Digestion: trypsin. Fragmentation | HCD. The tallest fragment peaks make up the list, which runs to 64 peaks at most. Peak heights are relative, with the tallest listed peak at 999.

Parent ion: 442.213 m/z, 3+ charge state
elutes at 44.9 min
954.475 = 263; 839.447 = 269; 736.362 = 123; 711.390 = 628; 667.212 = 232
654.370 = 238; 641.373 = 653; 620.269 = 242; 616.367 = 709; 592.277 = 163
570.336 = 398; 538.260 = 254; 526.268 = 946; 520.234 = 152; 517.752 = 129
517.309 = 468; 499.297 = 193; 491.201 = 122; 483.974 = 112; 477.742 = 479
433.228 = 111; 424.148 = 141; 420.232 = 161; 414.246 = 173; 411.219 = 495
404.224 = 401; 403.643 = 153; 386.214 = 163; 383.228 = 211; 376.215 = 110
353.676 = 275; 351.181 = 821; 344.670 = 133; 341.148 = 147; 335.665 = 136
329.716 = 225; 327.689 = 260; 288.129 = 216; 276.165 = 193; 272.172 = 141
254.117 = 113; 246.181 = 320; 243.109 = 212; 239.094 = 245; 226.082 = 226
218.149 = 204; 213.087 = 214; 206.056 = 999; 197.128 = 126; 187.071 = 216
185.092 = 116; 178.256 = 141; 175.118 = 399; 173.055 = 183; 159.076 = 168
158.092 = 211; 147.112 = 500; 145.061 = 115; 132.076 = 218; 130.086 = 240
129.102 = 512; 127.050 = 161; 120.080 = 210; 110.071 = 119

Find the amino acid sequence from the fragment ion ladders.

With a charge of 3+, the precursor at m/z 442.213 amounts to 1323.617 Da as a neutral molecule.

y ladder from the C-terminus, baseline water + proton = 19.018:
y1 175.118: +156.100 = R
y2 276.165: +101.047 = T
y3 404.224: +128.059 = Q
y4 517.309: +113.085 = L/I
y5 654.370: +137.061 = H
y6 711.390: +57.020 = G
y7 839.447: +128.057 = Q
y8 954.475: +115.028 = D
Interval from the last y ion to the full peptide (MH+): 370.15 = a gap (residues unknown)

These singly charged ions give only part of the sequence: [gap 370.15]DQGHLQTR. Any L could be I.

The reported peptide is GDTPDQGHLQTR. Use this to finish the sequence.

GDTP accounts for the 370.15 gap (calc. 370.149).
Whole peptide: calculated 1323.617 Da, measured 1323.617.

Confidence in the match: very strong, 99%
Peak identities: 110.071 (imm. H), 145.061 (a2), 158.092 (y1-NH3), 173.055 (b2), 175.118 (y1), 276.165 (y2), 327.689 (y5++), 341.148 (PDQ internal), 351.181 (y9+++), 386.214 (y3-H2O), 404.224 (y3), 411.219 (y7-H2O++), 420.232 (y7++), 477.742 (y8++), 499.297 (y4-H2O), 517.309 (y4), 517.752 (y9-NH3++), 526.268 (y9++), 654.370 (y5), 711.390 (y6), 839.447 (y7), 954.475 (y8)